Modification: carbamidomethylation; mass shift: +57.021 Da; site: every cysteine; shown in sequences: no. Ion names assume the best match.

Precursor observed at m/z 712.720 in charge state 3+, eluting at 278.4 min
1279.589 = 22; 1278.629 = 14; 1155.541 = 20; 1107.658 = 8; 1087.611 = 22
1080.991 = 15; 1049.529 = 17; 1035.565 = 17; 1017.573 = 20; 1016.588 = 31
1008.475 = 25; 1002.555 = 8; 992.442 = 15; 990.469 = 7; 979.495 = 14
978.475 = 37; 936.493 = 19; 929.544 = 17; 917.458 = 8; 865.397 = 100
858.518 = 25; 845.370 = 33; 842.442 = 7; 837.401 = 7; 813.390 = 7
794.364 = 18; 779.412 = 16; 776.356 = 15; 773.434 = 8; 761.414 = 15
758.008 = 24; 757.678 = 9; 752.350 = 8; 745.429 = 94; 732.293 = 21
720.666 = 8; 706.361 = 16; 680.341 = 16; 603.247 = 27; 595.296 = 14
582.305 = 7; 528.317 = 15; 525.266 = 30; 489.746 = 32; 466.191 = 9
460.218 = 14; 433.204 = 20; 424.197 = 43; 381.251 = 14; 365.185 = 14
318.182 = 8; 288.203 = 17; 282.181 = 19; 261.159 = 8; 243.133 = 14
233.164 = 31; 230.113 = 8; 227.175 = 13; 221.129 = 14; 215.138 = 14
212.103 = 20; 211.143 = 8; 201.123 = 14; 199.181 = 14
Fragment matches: internal LP = 211.143; internal AAS-18 = 212.103; internal AAS = 230.113; internal ALP = 282.181; y3 = 365.185; internal PALV = 381.251; b7-18(2+) = 424.197; b7(2+) = 433.204; b8(2+) = 489.746; b9(2+) = 525.266; b11-18(2+) = 595.296; y7 = 745.429; b6-18 = 776.356; b6 = 794.364; a7 = 837.401; y8 = 858.518; b7 = 865.397; y9 = 929.544; b8 = 978.475; y10 = 1016.588; b9 = 1049.529; y11 = 1087.611; b12 = 1278.629
Candidates:
  [Carbamyl]-RYAICSALAASALPALVMSK (90%)
PTMs: carbamylation on the N-terminus
Formula: C93H158N26O27S2
Matched intensity: 51%
Bonds covered: 9 of 19
Protein: Large ribosomal subunit protein uL4 (RPL4, P36578)
Location: 121-140

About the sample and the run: Taxonomy: Homo sapiens. The sample: material: cell lysate tryptic digest; method: 1D RP UHPLC-MS/MS, 360 min gradient. The sample was digested using trypsin. Fragment ions were generated by HCD.